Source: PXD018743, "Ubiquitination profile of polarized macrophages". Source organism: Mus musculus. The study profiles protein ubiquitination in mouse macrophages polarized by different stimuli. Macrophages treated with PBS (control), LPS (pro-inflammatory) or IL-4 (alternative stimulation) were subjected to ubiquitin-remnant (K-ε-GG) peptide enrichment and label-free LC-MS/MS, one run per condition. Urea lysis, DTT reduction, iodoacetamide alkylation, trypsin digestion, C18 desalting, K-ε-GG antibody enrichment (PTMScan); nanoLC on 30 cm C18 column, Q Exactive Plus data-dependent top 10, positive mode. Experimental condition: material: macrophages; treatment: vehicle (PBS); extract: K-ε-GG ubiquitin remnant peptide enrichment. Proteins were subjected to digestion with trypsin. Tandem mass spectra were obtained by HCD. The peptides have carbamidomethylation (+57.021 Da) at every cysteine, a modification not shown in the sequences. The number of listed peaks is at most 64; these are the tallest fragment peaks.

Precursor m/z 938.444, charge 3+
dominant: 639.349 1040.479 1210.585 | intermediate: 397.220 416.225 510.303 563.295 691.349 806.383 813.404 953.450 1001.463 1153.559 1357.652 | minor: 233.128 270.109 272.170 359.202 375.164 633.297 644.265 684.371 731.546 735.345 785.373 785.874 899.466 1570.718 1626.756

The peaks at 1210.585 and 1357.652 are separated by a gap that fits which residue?
With a residue mass of 147.068, phenylalanine (F) matches the gap of 147.067.

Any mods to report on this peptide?
Yes. Modification entry: a diglycine remnant of ubiquitin on K5.

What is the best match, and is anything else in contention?
SSPGK[GG]IEPYNGPDFGISFDQFGSPR
Assignment confidence: confident

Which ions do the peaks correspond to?
272.170,y2
359.202,y3
416.225,y4
563.295,y5
691.349,y6
806.383,y7
953.450,y8
1040.479,y9
1153.559,y10
1210.585,y11
1357.652,y12
785.373,y14++
1626.756,y15
684.371,b6
813.404,b7
270.109,internal GPD
375.164,internal PYN
397.220,internal PGK[GG]
510.303,internal PGK[GG]I
639.349,internal PGK[GG]IE
644.265,internal PYNGPD
785.874,y14++ isotope

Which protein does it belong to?
Protein phosphatase 1 regulatory subunit 3B (Ppp1r3b, Q8C767), residues 238 to 262.

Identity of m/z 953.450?
m/z 953.450 is due to y8, that is, the last 8 residues (FDQFGSPR), charge 1+.

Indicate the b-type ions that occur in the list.
b6 and b7.

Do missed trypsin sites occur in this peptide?
None were missed.